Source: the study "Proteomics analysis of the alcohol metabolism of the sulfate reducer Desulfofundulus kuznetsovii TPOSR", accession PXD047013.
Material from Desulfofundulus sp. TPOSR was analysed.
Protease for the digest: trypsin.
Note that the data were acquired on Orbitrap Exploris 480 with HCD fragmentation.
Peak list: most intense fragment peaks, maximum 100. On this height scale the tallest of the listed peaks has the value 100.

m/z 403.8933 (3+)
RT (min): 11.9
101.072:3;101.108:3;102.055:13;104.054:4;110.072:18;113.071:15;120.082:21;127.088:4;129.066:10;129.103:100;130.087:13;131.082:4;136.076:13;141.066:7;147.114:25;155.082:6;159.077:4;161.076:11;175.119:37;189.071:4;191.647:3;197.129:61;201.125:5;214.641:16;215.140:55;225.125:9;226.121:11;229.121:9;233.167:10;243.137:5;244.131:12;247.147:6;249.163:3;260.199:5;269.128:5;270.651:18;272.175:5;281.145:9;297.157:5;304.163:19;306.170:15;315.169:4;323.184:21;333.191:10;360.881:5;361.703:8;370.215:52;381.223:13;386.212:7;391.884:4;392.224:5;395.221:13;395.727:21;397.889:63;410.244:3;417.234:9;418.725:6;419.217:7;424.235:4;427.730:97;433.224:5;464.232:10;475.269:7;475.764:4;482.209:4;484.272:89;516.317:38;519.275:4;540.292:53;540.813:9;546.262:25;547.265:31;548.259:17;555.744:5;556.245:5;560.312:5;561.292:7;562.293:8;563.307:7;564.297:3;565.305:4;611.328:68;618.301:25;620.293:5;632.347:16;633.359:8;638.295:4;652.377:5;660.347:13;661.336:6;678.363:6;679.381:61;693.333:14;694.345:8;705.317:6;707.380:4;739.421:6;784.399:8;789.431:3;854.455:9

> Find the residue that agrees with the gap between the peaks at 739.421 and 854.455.
Gap of 115.034 observed, consistent with residue mass 115.027 for aspartate (D).

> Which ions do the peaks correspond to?
y1 175.119
y2 304.163
y4 540.292
y4++ 270.651
y5 611.328
y5++ 306.170
y6 739.421
y6++ 370.215
y7 854.455
y7++ 427.730
y8++ 484.272
y8+++ 323.184
y9++ 540.813
y9+++ 360.881
b2 243.137
y3-NH3 386.212
y6-NH3++ 361.703
y7-H2O++ 418.725
y7-NH3++ 419.217
y8-H2O++ 475.269
y8-NH3++ 475.764
b2-H2O 225.125
b6-H2O 652.377
b7-H2O 789.431
b7-H2O++ 395.221
a1 102.055
a2 215.140
precursor-H2O+++ 397.889
int LD-CO 201.125
int LD 229.121
int DK 244.131
int DKA 315.169
immonium K 101.108
immonium H 110.072

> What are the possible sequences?
ELLDKAHVER (very high, 99%)